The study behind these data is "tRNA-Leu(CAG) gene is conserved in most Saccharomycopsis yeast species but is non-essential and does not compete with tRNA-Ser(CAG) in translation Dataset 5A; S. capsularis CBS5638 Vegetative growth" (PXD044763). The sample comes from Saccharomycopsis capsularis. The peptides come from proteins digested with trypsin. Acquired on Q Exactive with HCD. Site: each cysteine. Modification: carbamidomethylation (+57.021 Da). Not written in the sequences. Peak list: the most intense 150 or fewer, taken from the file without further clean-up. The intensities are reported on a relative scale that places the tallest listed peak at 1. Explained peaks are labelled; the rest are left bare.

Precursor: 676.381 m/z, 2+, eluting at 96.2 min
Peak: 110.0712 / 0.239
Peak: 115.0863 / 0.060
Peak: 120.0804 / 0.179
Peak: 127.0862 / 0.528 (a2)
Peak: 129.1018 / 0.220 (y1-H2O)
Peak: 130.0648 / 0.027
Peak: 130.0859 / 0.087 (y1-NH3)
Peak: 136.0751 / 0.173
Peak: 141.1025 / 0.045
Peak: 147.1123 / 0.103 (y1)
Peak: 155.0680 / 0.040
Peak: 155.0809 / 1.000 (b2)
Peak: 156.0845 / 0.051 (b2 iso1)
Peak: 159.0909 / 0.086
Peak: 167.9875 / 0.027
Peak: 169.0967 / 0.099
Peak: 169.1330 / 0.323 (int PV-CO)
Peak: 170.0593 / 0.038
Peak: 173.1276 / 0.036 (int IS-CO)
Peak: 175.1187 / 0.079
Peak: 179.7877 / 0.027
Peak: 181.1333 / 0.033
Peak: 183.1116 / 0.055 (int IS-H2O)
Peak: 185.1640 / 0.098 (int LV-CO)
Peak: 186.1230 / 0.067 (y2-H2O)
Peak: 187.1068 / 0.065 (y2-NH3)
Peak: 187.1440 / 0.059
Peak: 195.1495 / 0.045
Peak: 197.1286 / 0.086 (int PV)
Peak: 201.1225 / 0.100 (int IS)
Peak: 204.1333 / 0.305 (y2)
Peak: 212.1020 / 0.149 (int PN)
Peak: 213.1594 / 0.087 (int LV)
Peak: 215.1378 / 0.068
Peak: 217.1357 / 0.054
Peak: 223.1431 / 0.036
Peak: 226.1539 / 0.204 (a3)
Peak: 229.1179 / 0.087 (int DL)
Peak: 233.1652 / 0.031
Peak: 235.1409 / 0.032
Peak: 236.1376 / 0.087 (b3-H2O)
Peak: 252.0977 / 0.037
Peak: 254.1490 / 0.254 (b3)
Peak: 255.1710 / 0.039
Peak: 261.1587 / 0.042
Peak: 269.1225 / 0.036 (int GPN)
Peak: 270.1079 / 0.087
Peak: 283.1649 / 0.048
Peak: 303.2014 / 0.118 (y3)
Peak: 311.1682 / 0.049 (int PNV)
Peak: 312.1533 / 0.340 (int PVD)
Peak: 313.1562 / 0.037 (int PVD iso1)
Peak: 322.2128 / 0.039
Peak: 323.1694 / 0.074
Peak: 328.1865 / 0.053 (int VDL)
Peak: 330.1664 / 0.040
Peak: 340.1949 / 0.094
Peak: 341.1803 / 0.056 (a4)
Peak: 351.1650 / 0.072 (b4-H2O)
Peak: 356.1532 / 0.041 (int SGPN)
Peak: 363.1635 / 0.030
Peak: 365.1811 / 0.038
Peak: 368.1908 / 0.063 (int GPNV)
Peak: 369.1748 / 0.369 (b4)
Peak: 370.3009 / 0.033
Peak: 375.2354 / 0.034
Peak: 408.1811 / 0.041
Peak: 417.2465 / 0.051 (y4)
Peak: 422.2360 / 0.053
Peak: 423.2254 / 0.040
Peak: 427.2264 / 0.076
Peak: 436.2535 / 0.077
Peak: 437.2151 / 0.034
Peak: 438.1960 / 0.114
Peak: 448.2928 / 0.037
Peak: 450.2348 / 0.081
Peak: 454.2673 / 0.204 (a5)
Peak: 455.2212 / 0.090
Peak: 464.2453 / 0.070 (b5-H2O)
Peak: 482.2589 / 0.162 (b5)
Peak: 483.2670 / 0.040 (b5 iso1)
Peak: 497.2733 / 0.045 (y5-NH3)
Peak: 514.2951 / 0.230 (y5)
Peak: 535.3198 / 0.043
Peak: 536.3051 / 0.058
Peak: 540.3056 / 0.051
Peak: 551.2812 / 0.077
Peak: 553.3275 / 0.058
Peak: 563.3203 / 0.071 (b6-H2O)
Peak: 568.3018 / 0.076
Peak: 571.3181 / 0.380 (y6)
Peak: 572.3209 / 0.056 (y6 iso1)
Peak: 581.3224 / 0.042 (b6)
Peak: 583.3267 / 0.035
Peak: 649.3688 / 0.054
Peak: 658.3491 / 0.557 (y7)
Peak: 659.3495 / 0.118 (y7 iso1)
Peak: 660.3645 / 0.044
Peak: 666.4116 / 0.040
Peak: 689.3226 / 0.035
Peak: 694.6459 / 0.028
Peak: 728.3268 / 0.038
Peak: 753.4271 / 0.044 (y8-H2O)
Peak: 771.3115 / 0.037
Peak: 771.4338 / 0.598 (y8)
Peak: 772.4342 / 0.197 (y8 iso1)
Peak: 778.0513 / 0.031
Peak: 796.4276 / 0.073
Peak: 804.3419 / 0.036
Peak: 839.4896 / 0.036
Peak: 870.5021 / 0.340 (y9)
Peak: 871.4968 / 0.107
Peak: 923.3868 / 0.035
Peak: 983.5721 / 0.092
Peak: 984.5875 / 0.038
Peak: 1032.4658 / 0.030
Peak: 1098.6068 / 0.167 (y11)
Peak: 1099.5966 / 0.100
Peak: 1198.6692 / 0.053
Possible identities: {"GPVDLVISGPNVGK": "99%"}
Molecular formula: C60H102N16O19
Monoisotopic mass: 1350.7507 Da
Bond coverage: 12 of 13
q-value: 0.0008